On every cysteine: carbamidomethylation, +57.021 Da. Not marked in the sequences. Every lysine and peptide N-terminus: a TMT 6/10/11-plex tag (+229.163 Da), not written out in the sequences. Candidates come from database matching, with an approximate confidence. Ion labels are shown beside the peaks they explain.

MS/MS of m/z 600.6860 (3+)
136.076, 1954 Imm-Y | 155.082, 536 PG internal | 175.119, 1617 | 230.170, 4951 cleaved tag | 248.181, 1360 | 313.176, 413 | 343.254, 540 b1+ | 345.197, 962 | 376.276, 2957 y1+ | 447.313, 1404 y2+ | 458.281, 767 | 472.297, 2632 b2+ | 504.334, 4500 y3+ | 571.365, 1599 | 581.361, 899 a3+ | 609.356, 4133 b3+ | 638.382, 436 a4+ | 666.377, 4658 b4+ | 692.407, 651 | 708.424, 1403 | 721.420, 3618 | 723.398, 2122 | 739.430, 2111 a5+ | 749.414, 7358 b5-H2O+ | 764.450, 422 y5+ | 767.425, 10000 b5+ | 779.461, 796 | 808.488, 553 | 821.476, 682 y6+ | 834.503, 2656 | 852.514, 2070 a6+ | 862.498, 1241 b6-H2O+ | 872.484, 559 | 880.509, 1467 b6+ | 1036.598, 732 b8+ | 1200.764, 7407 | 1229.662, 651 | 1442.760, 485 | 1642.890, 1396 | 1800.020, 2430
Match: LEHGTIVGYPGAK
Match probability: 0.99
Calculated mass: 1799.0347 Da
Intensity explained: 64%
Residues the ladder does not order: Y9-P10

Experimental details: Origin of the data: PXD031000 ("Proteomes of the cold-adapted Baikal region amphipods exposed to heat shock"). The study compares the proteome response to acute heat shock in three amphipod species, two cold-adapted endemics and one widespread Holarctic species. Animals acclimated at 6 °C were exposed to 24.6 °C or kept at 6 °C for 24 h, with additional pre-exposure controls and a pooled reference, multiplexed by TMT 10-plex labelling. Conditions of this sample: organism: Eulimnogammarus cyaneus; material: whole body; mixed conditions: heat shock (24.6 °C, 24 h), control 6 °C before and after exposition, pooled reference. The peptides result from digestion with trypsin. Data acquired on Q Exactive. Fragment m/z values are singly charged equivalents where a charge could be assigned, and as recorded otherwise.